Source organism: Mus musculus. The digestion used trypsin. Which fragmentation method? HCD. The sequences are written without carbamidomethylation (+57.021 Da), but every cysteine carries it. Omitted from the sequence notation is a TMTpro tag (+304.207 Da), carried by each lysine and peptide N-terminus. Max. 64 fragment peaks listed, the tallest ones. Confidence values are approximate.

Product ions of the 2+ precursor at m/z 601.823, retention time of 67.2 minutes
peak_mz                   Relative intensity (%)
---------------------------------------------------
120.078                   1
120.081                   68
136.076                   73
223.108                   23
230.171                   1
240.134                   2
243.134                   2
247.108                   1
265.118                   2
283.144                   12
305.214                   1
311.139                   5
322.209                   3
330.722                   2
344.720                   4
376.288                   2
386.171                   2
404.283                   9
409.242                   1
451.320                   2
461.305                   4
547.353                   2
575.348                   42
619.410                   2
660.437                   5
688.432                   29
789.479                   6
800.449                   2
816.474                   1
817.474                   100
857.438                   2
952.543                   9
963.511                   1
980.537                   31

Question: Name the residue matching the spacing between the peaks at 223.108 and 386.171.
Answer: Taking the difference yields 163.063, in agreement with tyrosine (Y), residue mass 163.063.

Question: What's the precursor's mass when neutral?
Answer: That works out to 1201.631 Da: (m/z − 1.00728) × 2.

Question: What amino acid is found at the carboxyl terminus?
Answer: Glycine (G)

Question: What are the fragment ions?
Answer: b5 = 817.474; imm Y = 136.076; imm F = 120.081; b3 = 575.348; b6 = 980.537; b4 = 688.432; y2 = 223.108; internal-YF-CO = 283.144; b1 = 404.283; a6 = 952.543; a5 = 789.479; a4 = 660.437; internal-YF = 311.139; b2 = 461.305; b5-NH3 = 800.449; y3 = 386.171; a3 = 547.353; internal-IE = 243.134; a1 = 376.288; cleaved tag = 305.214; b6-NH3 = 963.511

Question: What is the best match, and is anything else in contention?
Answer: VGNIEYFG - 99%

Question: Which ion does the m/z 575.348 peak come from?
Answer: At m/z 575.348 the ion is b3, which denotes the first 3 residues (VGN), charge 1+.

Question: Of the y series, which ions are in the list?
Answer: y2 and y3.